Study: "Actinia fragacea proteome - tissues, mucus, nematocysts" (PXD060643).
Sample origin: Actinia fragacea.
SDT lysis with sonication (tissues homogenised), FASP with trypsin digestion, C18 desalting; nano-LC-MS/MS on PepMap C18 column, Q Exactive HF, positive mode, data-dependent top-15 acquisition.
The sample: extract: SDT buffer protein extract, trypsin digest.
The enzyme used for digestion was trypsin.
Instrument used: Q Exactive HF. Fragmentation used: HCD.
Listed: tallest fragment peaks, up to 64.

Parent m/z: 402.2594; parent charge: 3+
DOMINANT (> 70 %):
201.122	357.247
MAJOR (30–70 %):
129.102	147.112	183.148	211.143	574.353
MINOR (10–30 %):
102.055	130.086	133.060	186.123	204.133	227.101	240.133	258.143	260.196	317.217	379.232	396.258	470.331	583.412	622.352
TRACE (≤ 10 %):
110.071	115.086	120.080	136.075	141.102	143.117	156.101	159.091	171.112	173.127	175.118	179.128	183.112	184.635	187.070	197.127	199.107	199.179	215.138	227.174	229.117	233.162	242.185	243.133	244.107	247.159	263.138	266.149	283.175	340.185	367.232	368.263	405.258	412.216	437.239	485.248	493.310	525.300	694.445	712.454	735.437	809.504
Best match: GKPIPEILPIK
Chance of being right: 0.99
Alternatives: n/a
Elemental formula: C58H101N13O14
Explained intensity: 46%
Bonds covered: 9 of 10
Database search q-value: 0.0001
Specificity: one end was not made by the enzyme
Stretches of unproven order: G1-K2
Assigned peaks: 357.247 = y(3), 129.102 = y(1)-H2O, 147.112 = y(1), 396.258 = b(4), 470.331 = y(4), 622.352 = b(6), 130.086 = y(1)-NH3, 260.196 = y(2), 379.232 = b(4)-NH3, 186.123 = b(2), 102.055 = immonium E, 583.412 = y(5), 735.437 = b(7), 340.185 = internal-IPE, 694.445 = y(6)-H2O, 712.454 = y(6), 283.175 = b(3), 437.239 = internal-PIPE, 809.504 = y(7), 368.263 = a(4), 242.185 = y(2)-H2O, 405.258 = y(7)^2+, 179.128 = y(3)^2+, 266.149 = b(3)-NH3, 493.310 = b(5), 247.159 = b(5)^2+